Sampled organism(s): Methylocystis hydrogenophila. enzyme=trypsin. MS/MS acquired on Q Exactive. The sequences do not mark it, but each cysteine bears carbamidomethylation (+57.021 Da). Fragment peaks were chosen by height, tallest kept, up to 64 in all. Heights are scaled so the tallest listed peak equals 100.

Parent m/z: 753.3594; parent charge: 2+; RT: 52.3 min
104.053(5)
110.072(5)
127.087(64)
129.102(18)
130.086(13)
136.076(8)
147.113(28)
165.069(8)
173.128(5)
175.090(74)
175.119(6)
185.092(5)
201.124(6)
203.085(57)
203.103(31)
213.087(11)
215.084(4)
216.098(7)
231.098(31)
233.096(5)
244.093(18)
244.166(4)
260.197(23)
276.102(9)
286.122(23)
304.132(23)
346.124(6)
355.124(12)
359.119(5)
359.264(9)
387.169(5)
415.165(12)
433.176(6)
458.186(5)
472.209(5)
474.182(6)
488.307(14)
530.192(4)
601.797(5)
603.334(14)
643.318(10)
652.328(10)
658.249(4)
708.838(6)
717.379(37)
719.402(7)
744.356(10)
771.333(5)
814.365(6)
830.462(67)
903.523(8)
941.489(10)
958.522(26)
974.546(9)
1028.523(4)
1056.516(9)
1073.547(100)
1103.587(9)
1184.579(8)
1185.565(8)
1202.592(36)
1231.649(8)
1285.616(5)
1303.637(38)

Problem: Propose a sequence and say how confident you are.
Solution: AMTEDQLNDEVLK, probability 99%

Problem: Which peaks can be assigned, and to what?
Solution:
- immonium M, 104.053
- y1-H2O, 129.102
- y1-NH3, 130.086
- y1, 147.113
- a2, 175.090
- b2, 203.085
- int TE-CO, 203.103
- int TE-H2O, 213.087
- int MT-H2O, 215.084
- int DQ-CO, 216.098
- int TE, 231.098
- int MT, 233.096
- int DQ, 244.093
- y2, 260.197
- b3-H2O, 286.122
- b3, 304.132
- int TED, 346.124
- int NDE, 359.119
- y3, 359.264
- b4-H2O, 415.165
- b4, 433.176
- int NDEV, 458.186
- int TEDQ, 474.182
- y4, 488.307
- b5-H2O, 530.192
- y10^2, 601.797
- y5, 603.334
- y11-H2O^2, 643.318
- y11^2, 652.328
- b6-H2O, 658.249
- y12-H2O^2, 708.838
- y6, 717.379
- precursor-H2O^2, 744.356
- b7-H2O, 771.333
- y7, 830.462
- y8-NH3, 941.489
- y8, 958.522
- y9-NH3, 1056.516
- y9, 1073.547
- y10-H2O, 1184.579
- y10-NH3, 1185.565
- y10, 1202.592
- y11-H2O, 1285.616
- y11, 1303.637

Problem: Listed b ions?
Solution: b2, b3 and b4.

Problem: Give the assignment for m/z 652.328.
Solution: m/z 652.328 = y11^2; the last 11 residues (TEDQLNDEVLK), charge 2+.

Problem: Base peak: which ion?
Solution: Ion: y9. m/z: 1073.547. Corresponds to the last 9 residues (DQLNDEVLK), charge 1+.